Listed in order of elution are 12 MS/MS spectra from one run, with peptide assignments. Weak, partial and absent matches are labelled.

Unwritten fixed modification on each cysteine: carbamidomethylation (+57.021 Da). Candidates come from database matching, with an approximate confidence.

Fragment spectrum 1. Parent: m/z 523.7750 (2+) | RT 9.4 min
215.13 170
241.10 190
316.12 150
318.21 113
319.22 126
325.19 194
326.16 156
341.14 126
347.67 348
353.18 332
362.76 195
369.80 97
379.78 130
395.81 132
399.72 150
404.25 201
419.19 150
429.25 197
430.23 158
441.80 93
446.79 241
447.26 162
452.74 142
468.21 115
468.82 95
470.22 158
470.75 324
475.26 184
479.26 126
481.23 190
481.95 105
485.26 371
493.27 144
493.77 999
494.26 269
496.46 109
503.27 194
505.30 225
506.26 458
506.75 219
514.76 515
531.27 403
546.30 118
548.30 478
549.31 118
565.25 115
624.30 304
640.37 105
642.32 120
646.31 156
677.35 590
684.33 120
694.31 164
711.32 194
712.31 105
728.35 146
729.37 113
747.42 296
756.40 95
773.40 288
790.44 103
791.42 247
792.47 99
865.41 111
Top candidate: QQLETEK[Carbamyl]K
Probability: 0.65
Also possible: QQLETEKK[Carbamyl], probability 0.20
The site of the modification is ambiguous.
Fragment ions for the first candidate: {"y5": 677.35, "p-H2O^2+": 514.76, "y4": 548.30, "y4-NH3": 531.27, "b3-NH3": 353.18, "y6-NH3": 773.40, "y3-H2O": 429.25, "b6-H2O": 711.32, "b4-H2O": 481.23, "y3": 447.26, "y3-NH3": 430.23, "b6-NH3": 712.31, "y6": 790.44}

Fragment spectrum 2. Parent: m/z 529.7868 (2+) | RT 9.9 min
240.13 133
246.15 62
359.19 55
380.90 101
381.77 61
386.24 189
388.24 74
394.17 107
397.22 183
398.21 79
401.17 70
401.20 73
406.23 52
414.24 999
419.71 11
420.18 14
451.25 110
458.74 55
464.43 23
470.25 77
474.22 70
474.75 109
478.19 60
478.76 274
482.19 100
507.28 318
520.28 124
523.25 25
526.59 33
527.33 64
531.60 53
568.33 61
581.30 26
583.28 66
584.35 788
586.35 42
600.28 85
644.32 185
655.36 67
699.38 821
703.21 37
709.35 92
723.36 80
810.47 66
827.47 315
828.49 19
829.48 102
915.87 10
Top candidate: TEKDGIPAAR with an M+1 precursor
Probability: 0.99
Also possible: none found
Fragment ions: {"y4": 414.24, "y7": 699.38, "y6": 584.35, "y8": 827.47, "y9^2+": 478.76, "b6": 644.32, "y4-NH3": 397.22, "int(PAA)": 240.13, "p-H2O^2+": 520.28, "b7-H2O": 723.36, "y9-NH3^2+": 470.25, "b4": 474.22, "y5": 527.33, "y2": 246.15, "b3": 359.19}

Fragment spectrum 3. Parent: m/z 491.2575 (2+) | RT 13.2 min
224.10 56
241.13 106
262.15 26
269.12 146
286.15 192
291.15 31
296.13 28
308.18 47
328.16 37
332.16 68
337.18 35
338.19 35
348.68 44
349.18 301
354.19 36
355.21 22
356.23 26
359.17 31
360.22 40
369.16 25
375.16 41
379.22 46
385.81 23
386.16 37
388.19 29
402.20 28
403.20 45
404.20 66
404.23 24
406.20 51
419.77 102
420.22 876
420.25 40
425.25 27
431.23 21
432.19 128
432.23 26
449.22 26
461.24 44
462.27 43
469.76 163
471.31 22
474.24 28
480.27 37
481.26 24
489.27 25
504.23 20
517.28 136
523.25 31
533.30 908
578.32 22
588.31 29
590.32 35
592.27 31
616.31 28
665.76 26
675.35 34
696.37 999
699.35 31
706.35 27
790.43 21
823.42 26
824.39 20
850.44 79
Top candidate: GGK[Carbamyl]YLASSR
Probability: 0.90
Also possible: none found
Fragment ions: {"y6": 696.37, "y5": 533.30, "y4": 420.22, "y3": 349.18, "b3": 286.15, "b3-NH3": 269.12, "b4-NH3": 432.19, "y7-NH3": 850.44, "b8^2+": 404.20, "y6^2+": 348.68, "y4-H2O": 402.20, "b6-NH3": 616.31, "y2": 262.15, "b4": 449.22}

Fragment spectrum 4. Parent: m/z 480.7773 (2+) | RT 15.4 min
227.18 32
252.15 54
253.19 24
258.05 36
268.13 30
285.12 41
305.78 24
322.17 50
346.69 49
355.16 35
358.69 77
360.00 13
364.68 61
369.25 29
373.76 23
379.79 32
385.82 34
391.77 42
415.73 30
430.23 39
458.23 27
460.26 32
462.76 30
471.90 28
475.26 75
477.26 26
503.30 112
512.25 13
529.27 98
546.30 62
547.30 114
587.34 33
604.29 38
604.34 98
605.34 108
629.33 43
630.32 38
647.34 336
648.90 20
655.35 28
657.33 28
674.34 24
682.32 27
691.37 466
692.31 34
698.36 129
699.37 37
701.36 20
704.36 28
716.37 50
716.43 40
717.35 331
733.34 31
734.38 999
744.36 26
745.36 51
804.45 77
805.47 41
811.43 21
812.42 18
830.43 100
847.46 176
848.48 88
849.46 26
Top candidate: LLSTAK[Carbamyl]ER
Probability: 0.90
Also possible: none found
Fragment ions: {"y6": 734.38, "y5": 647.34, "y6-NH3": 717.35, "y7": 847.46, "y7-NH3": 830.43, "y4-NH3": 529.27, "y6-H2O^2+": 358.69, "y3": 475.26, "y4": 546.30, "y6-H2O": 716.37, "y5-H2O": 629.33, "y5-NH3": 630.32, "b2": 227.18, "y3-NH3": 458.23}

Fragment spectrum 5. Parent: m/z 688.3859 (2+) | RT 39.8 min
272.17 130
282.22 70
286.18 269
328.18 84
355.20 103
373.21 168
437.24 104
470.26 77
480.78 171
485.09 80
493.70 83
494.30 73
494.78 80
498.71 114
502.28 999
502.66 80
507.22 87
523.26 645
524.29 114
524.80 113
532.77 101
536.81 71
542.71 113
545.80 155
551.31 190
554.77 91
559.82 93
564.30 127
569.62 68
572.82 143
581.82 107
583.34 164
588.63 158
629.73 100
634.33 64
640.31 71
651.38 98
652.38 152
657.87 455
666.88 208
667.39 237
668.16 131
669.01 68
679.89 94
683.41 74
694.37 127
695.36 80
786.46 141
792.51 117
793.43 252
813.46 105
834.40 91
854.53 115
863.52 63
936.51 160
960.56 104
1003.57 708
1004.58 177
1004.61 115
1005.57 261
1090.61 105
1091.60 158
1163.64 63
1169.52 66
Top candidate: TLASPLVK[Carbamyl]SFNR
Probability: 0.90
Also possible: none found
Fragment ions: {"y8^2+": 502.28, "y8": 1003.57, "y4": 523.26, "b3": 286.18, "y6": 793.43, "b4": 373.21, "b6": 583.34, "y9^2+": 545.80, "y10-NH3^2+": 572.82, "y5": 694.37, "y9": 1090.61, "b4-H2O": 355.20, "p-NH3^2+": 679.89, "b5": 470.26}

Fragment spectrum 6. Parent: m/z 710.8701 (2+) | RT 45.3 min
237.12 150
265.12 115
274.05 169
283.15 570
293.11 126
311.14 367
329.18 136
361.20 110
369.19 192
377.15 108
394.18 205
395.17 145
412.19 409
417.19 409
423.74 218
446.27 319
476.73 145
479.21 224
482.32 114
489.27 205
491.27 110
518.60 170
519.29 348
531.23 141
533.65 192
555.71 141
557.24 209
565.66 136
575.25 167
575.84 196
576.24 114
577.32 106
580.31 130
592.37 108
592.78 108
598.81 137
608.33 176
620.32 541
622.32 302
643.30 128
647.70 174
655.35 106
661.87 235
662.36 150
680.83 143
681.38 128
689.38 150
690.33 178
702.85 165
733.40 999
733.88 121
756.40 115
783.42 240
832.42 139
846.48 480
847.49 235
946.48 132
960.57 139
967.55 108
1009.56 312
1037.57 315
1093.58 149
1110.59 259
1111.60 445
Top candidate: YFTYLIMNK[Carbamyl]GK
Probability: 0.80
Also possible: YFTYLIMNKGK[Carbamyl], probability 0.10
The site of the modification is ambiguous.
Fragment ions for the first candidate: {"y6": 733.40, "a2": 283.15, "y5": 620.32, "y7": 846.48, "b3": 412.19, "int(MNK[Carbamyl])": 417.19, "b2": 311.14, "y8": 1009.56, "y9": 1110.59, "b6-H2O": 783.42, "y7^2+": 423.74, "b4-H2O": 557.24, "b3-H2O": 394.18, "y4": 489.27, "b4": 575.25, "y9-NH3": 1093.58}

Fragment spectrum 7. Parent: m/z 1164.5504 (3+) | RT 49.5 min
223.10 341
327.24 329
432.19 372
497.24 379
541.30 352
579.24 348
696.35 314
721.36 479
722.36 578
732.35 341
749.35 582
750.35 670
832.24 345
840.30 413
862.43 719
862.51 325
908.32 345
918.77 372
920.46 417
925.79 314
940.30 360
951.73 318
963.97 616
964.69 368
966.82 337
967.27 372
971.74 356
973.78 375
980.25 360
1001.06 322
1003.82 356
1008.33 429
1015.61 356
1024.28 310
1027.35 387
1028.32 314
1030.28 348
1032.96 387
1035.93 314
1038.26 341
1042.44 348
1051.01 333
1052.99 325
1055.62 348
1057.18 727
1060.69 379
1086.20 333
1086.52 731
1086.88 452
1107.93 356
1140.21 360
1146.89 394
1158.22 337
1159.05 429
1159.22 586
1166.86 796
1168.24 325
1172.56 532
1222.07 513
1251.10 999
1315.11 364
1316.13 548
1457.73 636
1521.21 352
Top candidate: AYSQEGIIQGTEETGSTLYAPYSTHFQLQN[Deamidated]R with an M+1 precursor
Probability: 0.40
Also possible: AYSQEGIIQGTEETGSTLYAPYSTHFQ[Deamidated]LQNR with an M+1 precursor, probability 0.10; AYSQEGIIQGTEETGSTLYAPYSTHFQLQ[Deamidated]NR with an M+1 precursor, probability 0.10; anything else, probability 0.40
Fragment ions for the first candidate: {"y22^2+": 1251.10, "y28^3+": 1057.18, "b8": 862.43, "b7 M+1": 750.35, "y16^2+": 963.97, "b7": 749.35, "a7 M+1": 722.36, "a7": 721.36, "y15^2+": 920.46, "b4-H2O": 432.19, "y23^2+": 1315.11, "y27^2+": 1521.21, "b5": 579.24, "p-H2O^3+": 1158.22, "y11^2+": 696.35}

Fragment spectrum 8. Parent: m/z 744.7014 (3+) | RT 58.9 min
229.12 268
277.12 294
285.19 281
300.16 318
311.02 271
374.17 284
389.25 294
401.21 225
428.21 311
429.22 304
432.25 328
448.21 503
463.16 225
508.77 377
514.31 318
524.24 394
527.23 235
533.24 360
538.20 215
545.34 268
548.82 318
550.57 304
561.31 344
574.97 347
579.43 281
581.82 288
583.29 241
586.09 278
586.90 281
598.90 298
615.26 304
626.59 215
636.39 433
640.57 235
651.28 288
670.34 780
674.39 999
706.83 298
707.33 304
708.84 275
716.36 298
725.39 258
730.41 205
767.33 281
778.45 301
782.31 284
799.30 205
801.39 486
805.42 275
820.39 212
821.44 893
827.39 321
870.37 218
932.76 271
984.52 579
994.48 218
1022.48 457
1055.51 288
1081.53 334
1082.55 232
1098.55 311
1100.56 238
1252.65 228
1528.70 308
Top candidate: IAQDLEMYGINYFEIK[Carbamyl]NK
Probability: 0.75
Also possible: IAQDLEMYGINYFEIKNK[Carbamyl], probability 0.15
The site of the modification is ambiguous.
Fragment ions for the first candidate: {"y5": 674.39, "y6": 821.44, "b6": 670.34, "y7": 984.52, "b7": 801.39, "y8-NH3": 1081.53, "y3": 432.25, "b4": 428.21, "y8": 1098.55, "y11^2+": 716.36, "int(LEM)": 374.17, "a3": 285.19, "y4": 545.34}

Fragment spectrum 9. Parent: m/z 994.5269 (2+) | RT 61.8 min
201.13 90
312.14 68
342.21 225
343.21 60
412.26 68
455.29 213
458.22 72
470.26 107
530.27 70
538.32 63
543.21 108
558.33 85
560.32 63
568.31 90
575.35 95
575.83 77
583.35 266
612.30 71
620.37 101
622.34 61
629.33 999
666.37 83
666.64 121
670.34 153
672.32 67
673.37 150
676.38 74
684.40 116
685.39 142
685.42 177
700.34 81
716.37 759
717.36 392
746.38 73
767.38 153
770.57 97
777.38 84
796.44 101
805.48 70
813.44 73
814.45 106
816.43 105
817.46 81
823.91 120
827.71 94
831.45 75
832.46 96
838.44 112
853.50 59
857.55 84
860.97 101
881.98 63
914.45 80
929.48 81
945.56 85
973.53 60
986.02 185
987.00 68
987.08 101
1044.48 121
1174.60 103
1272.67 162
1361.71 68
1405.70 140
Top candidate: EVLLQTFLDNVSPGEK[Carbamyl]R
Probability: 0.55
Also possible: anything else, probability 0.45
Fragment ions: {"y5": 629.33, "y6": 716.37, "b5": 583.35, "b3": 342.21, "b4": 455.29, "p-NH3^2+": 986.02, "b11": 1272.67, "y13^2+": 767.38, "y12": 1405.70, "y14^2+": 823.91, "b6": 684.40, "b6-H2O": 666.37, "y8": 929.48, "b7": 831.45, "b7-H2O": 813.44, "y5-NH3": 612.30}

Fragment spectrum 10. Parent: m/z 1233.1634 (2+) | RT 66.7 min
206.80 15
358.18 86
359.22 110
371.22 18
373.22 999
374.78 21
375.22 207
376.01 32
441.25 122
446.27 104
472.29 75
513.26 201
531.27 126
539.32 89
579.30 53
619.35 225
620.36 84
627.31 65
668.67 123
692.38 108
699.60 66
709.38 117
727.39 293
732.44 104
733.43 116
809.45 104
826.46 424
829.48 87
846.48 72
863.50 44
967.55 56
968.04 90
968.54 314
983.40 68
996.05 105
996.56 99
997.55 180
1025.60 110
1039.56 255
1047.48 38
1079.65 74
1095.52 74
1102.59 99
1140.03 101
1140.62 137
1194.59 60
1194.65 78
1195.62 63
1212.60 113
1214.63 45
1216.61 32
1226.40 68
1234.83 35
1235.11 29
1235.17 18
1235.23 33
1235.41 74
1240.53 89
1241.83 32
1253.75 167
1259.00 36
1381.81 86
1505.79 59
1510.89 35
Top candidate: SVSISGPVVEEQPPVLN[Deamidated]IFVPTR
Probability: 0.30
Also possible: SVSISGPVVEEQPPVLNIFVPTR with an M+1 precursor, probability 0.20; anything else, probability 0.50
Either deamidation, or the instrument picked a heavier isotope.
Fragment ions for the first candidate: {"y3": 373.22, "b9": 826.46, "b8": 727.39, "y5": 619.35, "b6-H2O": 513.26, "y11": 1253.75, "b6": 531.27, "b8-H2O": 709.38, "b12": 1212.60, "y6": 732.44, "y18^2+": 996.56, "y17^2+": 968.04, "y4": 472.29, "b12-H2O": 1194.59, "b15": 1505.79}

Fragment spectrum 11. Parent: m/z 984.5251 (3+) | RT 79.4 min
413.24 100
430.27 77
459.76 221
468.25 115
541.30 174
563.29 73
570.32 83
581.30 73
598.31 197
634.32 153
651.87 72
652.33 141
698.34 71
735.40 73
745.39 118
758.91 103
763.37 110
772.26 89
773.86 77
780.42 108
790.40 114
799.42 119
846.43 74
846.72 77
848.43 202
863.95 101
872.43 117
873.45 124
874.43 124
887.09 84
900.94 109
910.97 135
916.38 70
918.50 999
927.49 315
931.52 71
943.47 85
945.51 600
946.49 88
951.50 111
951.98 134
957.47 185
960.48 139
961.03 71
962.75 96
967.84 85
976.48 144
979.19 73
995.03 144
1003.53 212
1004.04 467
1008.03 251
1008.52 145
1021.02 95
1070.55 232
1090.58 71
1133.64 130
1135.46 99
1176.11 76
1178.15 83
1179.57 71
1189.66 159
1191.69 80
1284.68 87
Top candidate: ALVEQGFTVPEIQTTFGTLPAFEVSLR with an M+1 precursor
Probability: 0.90
Also possible: none found
Fragment ions: {"y8": 918.50, "b9": 945.51, "b9-H2O": 927.49, "y8^2+": 459.76, "y18^2+": 1003.53, "b6": 598.31, "b5": 541.30, "y11": 1189.66, "y18-NH3^2+": 995.03, "b7": 745.39, "b4": 413.24, "y17-NH3^2+": 946.49, "b12": 1284.68, "a6": 570.32, "b8": 846.43, "b6-NH3": 581.30}

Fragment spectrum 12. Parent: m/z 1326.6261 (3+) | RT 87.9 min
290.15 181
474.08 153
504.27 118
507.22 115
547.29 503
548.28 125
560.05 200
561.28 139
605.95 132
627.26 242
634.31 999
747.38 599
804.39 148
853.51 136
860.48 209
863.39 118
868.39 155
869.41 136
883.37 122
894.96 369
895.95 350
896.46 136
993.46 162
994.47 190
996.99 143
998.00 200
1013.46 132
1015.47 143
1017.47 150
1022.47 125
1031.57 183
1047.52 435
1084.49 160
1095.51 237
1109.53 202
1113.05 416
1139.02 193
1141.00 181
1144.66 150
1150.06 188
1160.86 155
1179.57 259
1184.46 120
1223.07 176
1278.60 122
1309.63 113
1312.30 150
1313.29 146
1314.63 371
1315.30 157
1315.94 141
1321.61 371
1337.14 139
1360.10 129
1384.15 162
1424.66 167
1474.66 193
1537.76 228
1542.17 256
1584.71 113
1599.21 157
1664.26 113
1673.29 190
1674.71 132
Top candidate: not identified

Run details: The proteins had been digested by trypsin. Spectrometer: maXis.